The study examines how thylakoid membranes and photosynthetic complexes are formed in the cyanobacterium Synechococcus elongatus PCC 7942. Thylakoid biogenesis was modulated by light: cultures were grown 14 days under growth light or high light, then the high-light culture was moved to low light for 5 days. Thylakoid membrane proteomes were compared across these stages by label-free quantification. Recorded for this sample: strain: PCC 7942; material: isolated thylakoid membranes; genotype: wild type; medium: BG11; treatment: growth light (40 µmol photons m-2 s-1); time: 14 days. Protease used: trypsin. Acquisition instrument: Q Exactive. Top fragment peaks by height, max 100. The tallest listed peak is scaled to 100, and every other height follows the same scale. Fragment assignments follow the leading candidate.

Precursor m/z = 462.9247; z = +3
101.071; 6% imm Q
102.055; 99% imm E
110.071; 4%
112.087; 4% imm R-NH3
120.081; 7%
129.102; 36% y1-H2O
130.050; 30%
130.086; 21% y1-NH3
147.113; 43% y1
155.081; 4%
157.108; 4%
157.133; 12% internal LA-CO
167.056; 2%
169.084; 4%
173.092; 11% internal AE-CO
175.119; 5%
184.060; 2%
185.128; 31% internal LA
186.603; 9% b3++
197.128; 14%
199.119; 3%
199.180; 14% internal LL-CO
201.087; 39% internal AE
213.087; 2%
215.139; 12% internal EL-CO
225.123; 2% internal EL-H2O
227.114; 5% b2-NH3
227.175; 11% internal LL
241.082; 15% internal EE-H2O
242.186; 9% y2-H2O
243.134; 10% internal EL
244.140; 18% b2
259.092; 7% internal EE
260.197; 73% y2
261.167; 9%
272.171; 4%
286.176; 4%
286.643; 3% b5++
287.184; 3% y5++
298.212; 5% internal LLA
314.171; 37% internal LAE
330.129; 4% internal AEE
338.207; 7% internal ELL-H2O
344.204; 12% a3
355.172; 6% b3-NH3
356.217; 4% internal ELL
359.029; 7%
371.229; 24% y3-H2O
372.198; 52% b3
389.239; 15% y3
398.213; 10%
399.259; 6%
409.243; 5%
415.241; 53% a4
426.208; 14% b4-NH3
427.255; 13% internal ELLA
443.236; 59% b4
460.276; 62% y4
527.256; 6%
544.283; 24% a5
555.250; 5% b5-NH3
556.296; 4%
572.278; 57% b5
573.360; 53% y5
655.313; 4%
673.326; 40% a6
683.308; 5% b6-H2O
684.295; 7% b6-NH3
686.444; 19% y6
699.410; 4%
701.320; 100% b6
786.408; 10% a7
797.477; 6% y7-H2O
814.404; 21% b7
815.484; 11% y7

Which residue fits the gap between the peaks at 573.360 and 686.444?
The gap equals 113.084 and corresponds to leucine or isoleucine (L/I), which has a residue mass of 113.084.

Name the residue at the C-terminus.
The residue is lysine (K).

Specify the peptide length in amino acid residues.
A total of 12 residues.

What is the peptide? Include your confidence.
RSQAEELLAELK (very strong)

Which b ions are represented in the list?
b2, b3, b4, b5, b6 and b7.

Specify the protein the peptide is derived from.
peptidylprolyl isomerase (Q54759), residues 121 to 132 (not unique: other genes encoding it, 1).